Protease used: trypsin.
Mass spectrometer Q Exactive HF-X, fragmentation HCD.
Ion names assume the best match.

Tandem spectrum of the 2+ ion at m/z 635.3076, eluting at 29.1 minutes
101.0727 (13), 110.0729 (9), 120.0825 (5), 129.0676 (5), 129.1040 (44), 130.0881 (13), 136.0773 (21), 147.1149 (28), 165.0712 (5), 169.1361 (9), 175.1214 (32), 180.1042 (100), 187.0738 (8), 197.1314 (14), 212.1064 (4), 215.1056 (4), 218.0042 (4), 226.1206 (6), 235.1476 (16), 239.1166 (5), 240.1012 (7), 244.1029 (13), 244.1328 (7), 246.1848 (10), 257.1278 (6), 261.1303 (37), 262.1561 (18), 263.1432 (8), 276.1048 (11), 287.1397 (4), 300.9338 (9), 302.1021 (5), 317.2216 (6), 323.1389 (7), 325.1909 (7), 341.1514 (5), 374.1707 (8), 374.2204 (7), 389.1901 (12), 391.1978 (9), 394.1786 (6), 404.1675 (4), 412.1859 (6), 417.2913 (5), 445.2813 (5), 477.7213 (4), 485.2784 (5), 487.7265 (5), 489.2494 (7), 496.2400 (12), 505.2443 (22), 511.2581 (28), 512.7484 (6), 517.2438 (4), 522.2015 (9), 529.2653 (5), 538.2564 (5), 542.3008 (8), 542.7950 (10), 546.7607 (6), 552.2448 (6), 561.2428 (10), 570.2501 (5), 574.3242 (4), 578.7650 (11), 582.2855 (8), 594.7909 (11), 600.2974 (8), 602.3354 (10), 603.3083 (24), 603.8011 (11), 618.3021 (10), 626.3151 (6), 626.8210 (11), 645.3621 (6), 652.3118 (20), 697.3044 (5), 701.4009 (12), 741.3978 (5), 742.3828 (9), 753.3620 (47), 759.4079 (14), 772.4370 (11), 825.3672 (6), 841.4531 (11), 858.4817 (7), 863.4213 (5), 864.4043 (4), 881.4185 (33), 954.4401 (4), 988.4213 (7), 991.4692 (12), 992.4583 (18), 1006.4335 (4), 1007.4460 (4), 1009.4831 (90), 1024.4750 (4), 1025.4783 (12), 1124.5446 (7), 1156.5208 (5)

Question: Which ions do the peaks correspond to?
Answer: 175.12 (y1) | 262.16 (y2) | 391.20 (y3) | 505.24 (y4) | 652.31 (y5) | 753.36 (y6) | 881.42 (y7) | 1009.48 (y8) | 1156.52 (y9) | 578.77 (y9²⁺) | 261.13 (b2) | 389.19 (b3) | 517.24 (b4) | 618.30 (b5) | 374.17 (y3-NH3) | 863.42 (y7-H2O) | 864.40 (y7-NH3) | 991.47 (y8-H2O) | 992.46 (y8-NH3) | 496.24 (y8-H2O²⁺) | 546.76 (y9-CH4SO²⁺) | 570.25 (y9-NH3²⁺) | 197.13 (b2-CH4SO) | 325.19 (b3-CH4SO) | 603.31 (precursor-CH4SO²⁺) | 404.17 (int(M[Oxidation]QQ)) | 101.07 (imm Q) | 120.08 (imm F)

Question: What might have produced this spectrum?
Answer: {"IM[Oxidation]QQTFNESR": "almost certain"}

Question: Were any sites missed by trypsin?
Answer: There are none.

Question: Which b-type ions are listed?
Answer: b2, b3, b4 and b5.